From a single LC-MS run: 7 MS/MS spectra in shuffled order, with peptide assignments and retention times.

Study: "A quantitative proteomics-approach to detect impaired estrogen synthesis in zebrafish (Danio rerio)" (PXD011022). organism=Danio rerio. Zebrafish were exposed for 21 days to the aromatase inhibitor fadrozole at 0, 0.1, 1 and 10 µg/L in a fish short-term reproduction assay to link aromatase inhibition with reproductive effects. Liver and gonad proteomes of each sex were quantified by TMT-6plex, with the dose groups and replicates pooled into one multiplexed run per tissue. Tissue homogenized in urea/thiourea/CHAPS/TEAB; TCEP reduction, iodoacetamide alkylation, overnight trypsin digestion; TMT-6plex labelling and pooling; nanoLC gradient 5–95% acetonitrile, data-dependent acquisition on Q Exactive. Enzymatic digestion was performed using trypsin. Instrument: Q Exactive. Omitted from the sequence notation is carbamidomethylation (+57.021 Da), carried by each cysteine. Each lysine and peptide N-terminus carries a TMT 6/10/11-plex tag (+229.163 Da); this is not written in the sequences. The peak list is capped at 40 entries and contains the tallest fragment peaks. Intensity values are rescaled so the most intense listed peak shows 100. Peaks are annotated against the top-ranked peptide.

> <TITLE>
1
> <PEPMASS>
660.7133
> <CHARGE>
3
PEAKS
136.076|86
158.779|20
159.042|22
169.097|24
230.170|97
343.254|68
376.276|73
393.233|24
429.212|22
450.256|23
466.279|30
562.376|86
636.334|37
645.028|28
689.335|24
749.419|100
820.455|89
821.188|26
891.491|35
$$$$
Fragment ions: y1 = 376.276; y3 = 562.376; b1 = 393.233; b2 = 450.256; b3 = 636.334; b4 = 749.419; b5 = 820.455; b6 = 891.491; internal AP = 169.097; internal PPAY = 429.212; imm. Y = 136.076; intact tag = 230.170
Leading candidate: YGWLAAPPAYVSVK (very high)
Retention time: 87.1 min

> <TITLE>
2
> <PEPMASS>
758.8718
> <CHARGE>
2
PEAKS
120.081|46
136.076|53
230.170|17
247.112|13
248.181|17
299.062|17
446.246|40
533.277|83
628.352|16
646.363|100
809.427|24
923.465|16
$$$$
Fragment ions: b2 = 446.246; b3 = 533.277; b4 = 646.363; b5 = 809.427; b6 = 923.465; b4-H2O = 628.352; imm. F = 120.081; imm. Y = 136.076; intact tag = 230.170
Leading candidate: TDSLYNSNNFL (very high)
Retention time: 62.6 min

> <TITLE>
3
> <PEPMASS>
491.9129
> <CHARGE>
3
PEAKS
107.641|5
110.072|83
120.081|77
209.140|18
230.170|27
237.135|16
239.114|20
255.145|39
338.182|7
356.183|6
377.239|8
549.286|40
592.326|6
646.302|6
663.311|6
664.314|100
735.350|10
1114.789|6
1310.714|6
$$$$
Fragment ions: y2 = 255.145; y5 = 592.326; b1 = 377.239; b3 = 549.286; b4 = 664.314; b5 = 735.350; y2-H2O = 237.135; b4-H2O = 646.302; internal TH = 239.114; internal THV = 338.182; imm. H = 110.072; imm. F = 120.081; intact tag = 230.170
Leading candidate: FGDDAFTHVHV (very high)
Retention time: 49.2 min

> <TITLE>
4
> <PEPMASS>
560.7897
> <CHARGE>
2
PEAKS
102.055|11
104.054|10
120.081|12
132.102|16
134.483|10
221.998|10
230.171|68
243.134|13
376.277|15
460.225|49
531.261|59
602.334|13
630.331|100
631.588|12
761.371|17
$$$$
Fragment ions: y1 = 132.102; b2 = 460.225; b3 = 531.261; b4 = 630.331; b5 = 761.371; y2-H2O = 243.134; a4 = 602.334; imm. E = 102.055; imm. M = 104.054; intact tag = 230.171
Leading candidate: DDAVMVEL (very high)
Retention time: 60.9 min

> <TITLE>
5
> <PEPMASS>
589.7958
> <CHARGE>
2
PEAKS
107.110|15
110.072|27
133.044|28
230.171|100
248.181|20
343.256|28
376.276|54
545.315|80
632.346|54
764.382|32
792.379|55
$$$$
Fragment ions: b1 = 343.256; b3 = 545.315; b4 = 632.346; b5 = 792.379; a5 = 764.382; imm. C(cam) = 133.044; intact tag = 230.171
Leading candidate: ISDSCPSAL (very high)
Retention time: 28.9 min

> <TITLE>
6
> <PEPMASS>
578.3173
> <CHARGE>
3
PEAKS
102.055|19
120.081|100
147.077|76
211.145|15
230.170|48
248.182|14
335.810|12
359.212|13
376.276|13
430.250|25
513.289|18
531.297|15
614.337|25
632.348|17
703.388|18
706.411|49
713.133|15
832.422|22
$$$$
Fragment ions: y1 = 147.077; b1 = 359.212; b2 = 430.250; b3 = 531.297; b4 = 632.348; b5 = 703.388; b6 = 832.422; b3-H2O = 513.289; b4-H2O = 614.337; internal PL = 211.145; imm. E = 102.055; imm. F = 120.081; intact tag = 230.170
Leading candidate: EATTAEQLRPLFQ (very high)
Retention time: 52.8 min

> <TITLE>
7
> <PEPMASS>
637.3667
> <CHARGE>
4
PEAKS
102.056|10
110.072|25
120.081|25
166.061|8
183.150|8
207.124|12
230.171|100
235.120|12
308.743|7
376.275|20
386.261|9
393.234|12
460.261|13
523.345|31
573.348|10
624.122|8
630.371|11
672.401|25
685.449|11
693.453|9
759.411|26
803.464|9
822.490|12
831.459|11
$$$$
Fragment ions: y1 = 376.275; y2 = 523.345; y4 = 693.453; y5 = 822.490; b2 = 460.261; b3 = 573.348; b4 = 630.371; b5 = 759.411; b8^2+ = 672.401; internal PH-CO = 207.124; internal PH = 235.120; imm. E = 102.056; imm. H = 110.072; imm. F = 120.081; intact tag = 230.171
Leading candidate: TELGEQVKPHFEGIFK (very high)
Retention time: 57.1 min